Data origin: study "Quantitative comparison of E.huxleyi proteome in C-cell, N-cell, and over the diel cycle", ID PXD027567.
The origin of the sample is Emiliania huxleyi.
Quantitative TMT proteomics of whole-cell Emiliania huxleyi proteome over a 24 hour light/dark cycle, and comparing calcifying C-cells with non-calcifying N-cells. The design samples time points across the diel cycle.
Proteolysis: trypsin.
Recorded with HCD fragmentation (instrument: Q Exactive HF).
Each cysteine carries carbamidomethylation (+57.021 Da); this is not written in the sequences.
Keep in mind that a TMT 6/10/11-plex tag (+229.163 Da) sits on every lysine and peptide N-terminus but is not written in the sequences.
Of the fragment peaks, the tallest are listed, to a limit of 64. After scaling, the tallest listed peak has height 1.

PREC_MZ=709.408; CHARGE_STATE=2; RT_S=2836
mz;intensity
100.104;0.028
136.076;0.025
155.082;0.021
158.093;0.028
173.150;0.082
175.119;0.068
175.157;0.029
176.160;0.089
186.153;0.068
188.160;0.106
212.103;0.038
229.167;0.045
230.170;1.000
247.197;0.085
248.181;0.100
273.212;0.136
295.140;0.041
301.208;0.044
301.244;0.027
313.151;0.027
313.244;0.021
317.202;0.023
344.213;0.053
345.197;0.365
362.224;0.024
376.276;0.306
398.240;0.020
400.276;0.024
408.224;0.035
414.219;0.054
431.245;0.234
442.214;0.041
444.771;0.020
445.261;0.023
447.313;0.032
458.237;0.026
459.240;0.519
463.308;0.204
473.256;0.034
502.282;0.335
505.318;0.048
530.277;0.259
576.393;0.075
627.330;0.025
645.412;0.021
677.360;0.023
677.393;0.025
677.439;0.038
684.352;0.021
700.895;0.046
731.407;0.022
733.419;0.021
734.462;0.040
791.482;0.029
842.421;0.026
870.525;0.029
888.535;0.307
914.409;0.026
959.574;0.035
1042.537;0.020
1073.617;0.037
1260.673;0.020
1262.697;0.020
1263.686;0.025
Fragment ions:
376.276,y1+ +K
463.308,y2+ +S
576.393,y3+ +L
677.439,y4+ +T
734.462,y5+ +G
791.482,y6+ +G
888.535,y7+ +P
444.771,y7++
959.574,y8+ +A
1073.617,y9+ +N
345.197,b1+ +D
459.240,b2+ +N
530.277,b3+ +A
627.330,b4+ +P
684.352,b5+ +G
842.421,b7+ +GT
1042.537,b9+ +LS
870.525,y7-H2O+
442.214,b2-NH3+
317.202,a1+
431.245,a2+
502.282,a3+
700.895,p-NH3++
155.082,int(PG)
212.103,int(PGG)
313.151,int(PGGT)
230.170,intact tag
Candidate sequences: {"DNAPGGTLSK": "99%"}
Elemental formula: C55[13C]8H106N14[15N]2O20
Monoisotopic mass: 1416.7978 Da
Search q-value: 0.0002
Protein match: Uncharacterized protein (EHUX00137_LOCUS47585, R1FRT3)
Position in protein: 116-125
Species: Emiliania huxleyi
Order not shown by the fragments: none